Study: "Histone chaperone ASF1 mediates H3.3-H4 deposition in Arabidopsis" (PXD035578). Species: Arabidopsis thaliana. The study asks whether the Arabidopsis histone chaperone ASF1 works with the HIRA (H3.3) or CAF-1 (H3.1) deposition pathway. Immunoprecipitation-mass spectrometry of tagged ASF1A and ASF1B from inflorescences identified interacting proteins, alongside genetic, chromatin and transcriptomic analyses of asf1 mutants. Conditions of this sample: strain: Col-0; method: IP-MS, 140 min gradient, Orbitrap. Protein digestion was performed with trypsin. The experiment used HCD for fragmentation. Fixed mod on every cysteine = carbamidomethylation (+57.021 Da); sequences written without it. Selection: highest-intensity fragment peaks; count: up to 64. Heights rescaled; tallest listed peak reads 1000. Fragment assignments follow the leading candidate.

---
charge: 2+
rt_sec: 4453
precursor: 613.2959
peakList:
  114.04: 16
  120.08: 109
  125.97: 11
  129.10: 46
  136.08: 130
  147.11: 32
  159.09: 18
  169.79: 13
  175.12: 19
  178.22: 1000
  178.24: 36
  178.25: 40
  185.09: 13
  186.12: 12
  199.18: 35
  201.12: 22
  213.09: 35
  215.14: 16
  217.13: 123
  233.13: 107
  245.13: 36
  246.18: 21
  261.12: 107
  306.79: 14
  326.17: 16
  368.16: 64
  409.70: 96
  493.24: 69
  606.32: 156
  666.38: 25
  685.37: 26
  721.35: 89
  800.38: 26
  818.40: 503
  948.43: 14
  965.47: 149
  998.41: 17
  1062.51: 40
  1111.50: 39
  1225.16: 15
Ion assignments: {"175.12": "y1 +R", "493.24": "y5", "606.32": "y6 +L", "721.35": "y7 +D", "818.40": "y8 +P", "409.70": "y8++", "965.47": "y9 +F", "1062.51": "y10 +P", "261.12": "b2 +YP", "800.38": "y8-H2O", "948.43": "y9-NH3", "233.13": "a2", "185.09": "int. PD-CO", "201.12": "int. LS", "213.09": "int. PD", "217.13": "int. PF-CO", "245.13": "int. PF", "326.17": "int. PDL", "120.08": "Imm-F", "136.08": "Imm-Y"}
Suggested sequence: YPFPDLSSSGR 0.99
Modifications: none; Formula: C55H80N14O18; Share of listed intensity explained: 55%; Cleavages seen: 7 of 10; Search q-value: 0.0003; Observed mass: 1224.577 Da